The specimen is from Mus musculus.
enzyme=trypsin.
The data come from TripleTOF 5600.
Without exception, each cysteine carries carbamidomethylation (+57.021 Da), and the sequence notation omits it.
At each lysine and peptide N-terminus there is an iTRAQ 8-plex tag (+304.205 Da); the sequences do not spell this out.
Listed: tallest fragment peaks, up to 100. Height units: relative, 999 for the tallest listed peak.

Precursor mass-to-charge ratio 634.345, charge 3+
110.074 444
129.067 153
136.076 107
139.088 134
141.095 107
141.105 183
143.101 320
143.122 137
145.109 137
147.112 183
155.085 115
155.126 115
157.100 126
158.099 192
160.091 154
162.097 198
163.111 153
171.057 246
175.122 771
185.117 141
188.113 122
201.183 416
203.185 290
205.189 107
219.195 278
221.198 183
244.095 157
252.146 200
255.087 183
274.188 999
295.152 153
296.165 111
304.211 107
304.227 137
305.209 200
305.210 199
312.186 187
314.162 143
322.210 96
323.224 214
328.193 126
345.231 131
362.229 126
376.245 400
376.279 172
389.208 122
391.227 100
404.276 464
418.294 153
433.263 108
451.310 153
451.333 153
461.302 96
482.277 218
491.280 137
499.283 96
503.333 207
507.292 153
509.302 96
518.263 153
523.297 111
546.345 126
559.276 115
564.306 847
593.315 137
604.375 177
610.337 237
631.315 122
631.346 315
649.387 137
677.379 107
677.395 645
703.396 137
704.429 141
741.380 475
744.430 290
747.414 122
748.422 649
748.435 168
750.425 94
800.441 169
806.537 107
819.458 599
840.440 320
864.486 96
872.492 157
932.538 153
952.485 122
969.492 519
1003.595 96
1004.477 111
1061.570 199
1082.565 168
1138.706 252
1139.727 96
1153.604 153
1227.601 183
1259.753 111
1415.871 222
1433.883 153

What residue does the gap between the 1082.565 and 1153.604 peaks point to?
The gap equals 71.039 and corresponds to alanine (A), which has a residue mass of 71.037.

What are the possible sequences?
AMGLAALEVMQAVHR (prob. 0.99)

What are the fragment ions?
imm(H) at 110.07, y(1) at 175.12, y(2)-NH3 at 295.15, tag ion at 305.21, b(1) at 376.25, y(4) at 482.28, b(2) at 507.29, b(3) at 564.31, y(5)-NH3 at 593.32, y(5) at 610.34, b(4) at 677.40, y(6) at 741.38, b(5) at 748.44, b(6) at 819.46, y(7) at 840.44, b(7) at 932.54, y(8)-NH3 at 952.49, y(8) at 969.49, b(8) at 1061.57, y(9) at 1082.57, y(10) at 1153.60

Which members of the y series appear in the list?
y1, y4, y5, y6, y7, y8, y9 and y10.

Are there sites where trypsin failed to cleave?
No site was missed.

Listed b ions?
b1, b2, b3, b4, b5, b6, b7 and b8.

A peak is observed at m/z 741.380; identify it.
Ion: y(6). m/z: 741.380. Corresponds to the last 6 residues (MQAVHR), charge 1+.